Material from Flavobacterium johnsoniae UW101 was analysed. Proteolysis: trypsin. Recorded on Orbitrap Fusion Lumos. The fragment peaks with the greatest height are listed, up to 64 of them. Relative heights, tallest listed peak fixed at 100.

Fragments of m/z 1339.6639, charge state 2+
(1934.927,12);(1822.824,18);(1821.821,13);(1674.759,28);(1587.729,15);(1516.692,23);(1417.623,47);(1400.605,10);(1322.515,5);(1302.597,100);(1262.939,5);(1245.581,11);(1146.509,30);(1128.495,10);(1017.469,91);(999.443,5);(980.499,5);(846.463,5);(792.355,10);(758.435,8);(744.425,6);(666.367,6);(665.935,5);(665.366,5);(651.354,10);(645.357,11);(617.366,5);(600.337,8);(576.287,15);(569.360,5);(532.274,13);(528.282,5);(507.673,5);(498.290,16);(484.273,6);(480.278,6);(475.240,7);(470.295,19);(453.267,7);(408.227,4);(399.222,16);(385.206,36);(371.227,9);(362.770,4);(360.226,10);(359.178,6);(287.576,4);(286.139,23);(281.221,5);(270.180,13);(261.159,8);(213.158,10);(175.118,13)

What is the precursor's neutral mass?
The m/z less the proton mass (1.00728), all multiplied by 2, is 2677.313 Da.

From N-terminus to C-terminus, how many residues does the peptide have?
Length: 24 residues.

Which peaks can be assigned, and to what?
175.118 y1 | 213.158 b2 | 261.159 int FL | 270.180 int GLV | 286.139 int LDG | 360.226 int LVF | 385.206 b4 | 399.222 int LDGL | 408.227 int FLF | 470.295 a5 | 475.240 y3 | 480.278 b5-H2O | 498.290 b5 | 576.287 y4 | 744.425 b7 | 792.355 y6 | 1017.469 y8 | 1128.495 y9-H2O | 1146.509 y9 | 1245.581 y10 | 1302.597 y11 | 1400.605 y12-NH3 | 1417.623 y12 | 1516.692 y13 | 1587.729 y14 | 1674.759 y15 | 1821.821 y16 | 1822.824 y16 M+1 | 1934.927 y17

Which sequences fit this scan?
{"VLDGLVFLFSAVDGVEPQSETNWR": "98%"}